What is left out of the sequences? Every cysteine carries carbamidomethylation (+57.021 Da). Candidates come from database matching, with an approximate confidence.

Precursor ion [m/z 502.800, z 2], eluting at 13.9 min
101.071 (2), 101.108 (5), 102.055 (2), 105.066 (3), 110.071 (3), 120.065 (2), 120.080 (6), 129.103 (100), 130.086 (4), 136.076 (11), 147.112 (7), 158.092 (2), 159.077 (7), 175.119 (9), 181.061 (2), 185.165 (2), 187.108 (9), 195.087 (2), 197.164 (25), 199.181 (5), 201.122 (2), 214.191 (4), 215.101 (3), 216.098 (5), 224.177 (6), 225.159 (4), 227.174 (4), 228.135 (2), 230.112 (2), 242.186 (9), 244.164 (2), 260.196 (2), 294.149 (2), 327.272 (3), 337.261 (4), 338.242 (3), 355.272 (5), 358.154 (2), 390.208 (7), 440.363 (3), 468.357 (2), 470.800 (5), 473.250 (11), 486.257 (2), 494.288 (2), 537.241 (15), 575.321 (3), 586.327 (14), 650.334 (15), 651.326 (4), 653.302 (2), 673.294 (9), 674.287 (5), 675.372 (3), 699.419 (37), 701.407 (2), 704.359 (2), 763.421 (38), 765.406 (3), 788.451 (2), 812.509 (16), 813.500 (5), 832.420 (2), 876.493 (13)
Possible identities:
1. KILIM(+15.99)GGTR [confident, 99%]
Modified residues: oxidation on M5
Calculated mass: 1003.5848 Da
Intensity explained: 42%
Bond coverage: 6 of 8
Precursor neutral mass: 1003.585 Da
Order not shown by the fragments: G6-T8
Peak labels: 101.108: a1 | 158.092: y1-NH3 | 175.119: y1 | 214.191: a2 | 216.098: int(GGT) | 224.177: b2-H2O | 225.159: b2-NH3 | 242.186: b2 | 327.272: a3 | 337.261: b3-H2O | 338.242: b3-NH3 | 355.272: b3 | 390.208: y4 | 440.363: a4 | 468.357: b4 | 470.800: prec-CH4SO 2+ | 473.250: y5-CH4SO | 494.288: prec-NH3 2+ | 537.241: y5 | 650.334: y6 | 699.419: y7-CH4SO | 763.421: y7 | 876.493: y8

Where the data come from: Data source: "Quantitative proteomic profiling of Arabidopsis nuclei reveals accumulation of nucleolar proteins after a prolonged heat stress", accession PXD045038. The sample derives from Arabidopsis thaliana. Experimental condition: strain: Col-0; material: seedling nuclei; time: 15-day-old seedlings; medium: MS medium with 1% sucrose; extract: nuclear protein extract. Proteolysis was carried out with trypsin. Instrument for these spectra: Q Exactive Plus.